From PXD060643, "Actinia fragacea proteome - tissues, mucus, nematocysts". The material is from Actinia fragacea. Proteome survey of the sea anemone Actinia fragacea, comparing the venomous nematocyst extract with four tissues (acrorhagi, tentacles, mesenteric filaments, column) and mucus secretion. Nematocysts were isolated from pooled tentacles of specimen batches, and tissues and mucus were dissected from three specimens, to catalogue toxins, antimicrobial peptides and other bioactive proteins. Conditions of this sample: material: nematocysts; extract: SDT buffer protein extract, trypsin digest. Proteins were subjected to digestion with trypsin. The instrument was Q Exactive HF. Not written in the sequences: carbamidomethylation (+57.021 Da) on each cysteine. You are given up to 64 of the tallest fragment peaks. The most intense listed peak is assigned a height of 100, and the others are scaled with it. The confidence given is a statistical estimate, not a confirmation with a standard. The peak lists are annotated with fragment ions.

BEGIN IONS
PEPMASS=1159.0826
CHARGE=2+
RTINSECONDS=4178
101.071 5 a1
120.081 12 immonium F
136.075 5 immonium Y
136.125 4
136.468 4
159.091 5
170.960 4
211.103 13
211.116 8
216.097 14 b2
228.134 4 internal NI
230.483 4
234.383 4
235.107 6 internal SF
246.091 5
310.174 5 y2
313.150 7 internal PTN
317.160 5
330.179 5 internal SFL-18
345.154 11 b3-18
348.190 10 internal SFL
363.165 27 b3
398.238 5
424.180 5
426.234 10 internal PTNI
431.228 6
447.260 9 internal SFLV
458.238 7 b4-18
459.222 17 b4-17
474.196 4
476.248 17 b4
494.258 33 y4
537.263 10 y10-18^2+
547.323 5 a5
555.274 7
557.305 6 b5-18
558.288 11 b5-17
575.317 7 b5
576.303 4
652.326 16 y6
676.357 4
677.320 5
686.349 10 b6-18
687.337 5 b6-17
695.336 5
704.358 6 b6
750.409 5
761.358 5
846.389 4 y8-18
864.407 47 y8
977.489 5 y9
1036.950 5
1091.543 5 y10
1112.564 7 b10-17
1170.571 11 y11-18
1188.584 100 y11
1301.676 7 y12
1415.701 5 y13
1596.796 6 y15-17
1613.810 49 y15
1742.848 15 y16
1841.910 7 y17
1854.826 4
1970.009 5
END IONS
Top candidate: QSFLVEPTNIPNLPDGTPSYK
Confidence: very likely, 90%
Mods: none
Formula: C105H161N25O34
Calculated monoisotopic mass: 2316.1638 Da
Explained intensity: 81%
Bond coverage: 14 of 20
Protein: Heterogeneous nuclear ribonucleoprotein L-like (LOC116303810, A0A6P8IQT7)
Protein positions: 369-389
Neutral mass: 2316.151 Da